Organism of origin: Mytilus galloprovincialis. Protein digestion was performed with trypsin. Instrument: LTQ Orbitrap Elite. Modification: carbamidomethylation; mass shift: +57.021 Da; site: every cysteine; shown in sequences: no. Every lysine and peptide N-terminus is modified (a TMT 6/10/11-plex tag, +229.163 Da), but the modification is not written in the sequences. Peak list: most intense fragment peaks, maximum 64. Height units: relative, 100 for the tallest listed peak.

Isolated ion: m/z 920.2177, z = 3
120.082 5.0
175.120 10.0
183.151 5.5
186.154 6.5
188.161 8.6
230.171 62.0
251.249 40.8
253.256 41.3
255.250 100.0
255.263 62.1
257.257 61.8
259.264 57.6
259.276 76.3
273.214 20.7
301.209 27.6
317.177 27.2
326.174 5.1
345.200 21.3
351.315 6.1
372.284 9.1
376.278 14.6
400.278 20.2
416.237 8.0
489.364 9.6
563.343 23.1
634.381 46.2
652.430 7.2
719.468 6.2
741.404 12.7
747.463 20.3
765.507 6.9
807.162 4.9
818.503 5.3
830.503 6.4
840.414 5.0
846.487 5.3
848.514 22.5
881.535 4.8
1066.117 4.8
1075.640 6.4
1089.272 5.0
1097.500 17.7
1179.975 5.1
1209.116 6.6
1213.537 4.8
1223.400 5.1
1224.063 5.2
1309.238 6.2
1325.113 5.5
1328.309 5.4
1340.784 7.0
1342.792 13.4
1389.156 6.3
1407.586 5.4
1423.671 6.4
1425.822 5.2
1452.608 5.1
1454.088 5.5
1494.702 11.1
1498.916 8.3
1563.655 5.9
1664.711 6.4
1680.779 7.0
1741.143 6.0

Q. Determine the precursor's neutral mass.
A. 2757.631 Da, found by subtracting 1.00728 from the m/z and multiplying the difference by 3.

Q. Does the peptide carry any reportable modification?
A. Negative.

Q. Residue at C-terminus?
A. Lysine, written K.

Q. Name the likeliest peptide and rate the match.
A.
1) AVYAITLNWPDKYLYLK 99%

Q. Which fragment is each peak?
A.
y1+ +K	376.278
y2+ +L	489.364
y3+ +Y	652.430
y4+ +L	765.507
b1+ +A	301.209
b2+ +V	400.278
b3+ +Y	563.343
b4+ +A	634.381
b5+ +I	747.463
b6+ +T	848.514
b8+ +LN	1075.640
b6-H2O+	830.503
a1+	273.214
a2+	372.284
a5+	719.468
whole tag	230.171

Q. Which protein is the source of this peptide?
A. alpha-L-fucosidase (MGAL_10B023659, A0A8B6H9T5), residues 408 to 424.

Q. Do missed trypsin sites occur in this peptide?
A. Missed sites: 1, after K12.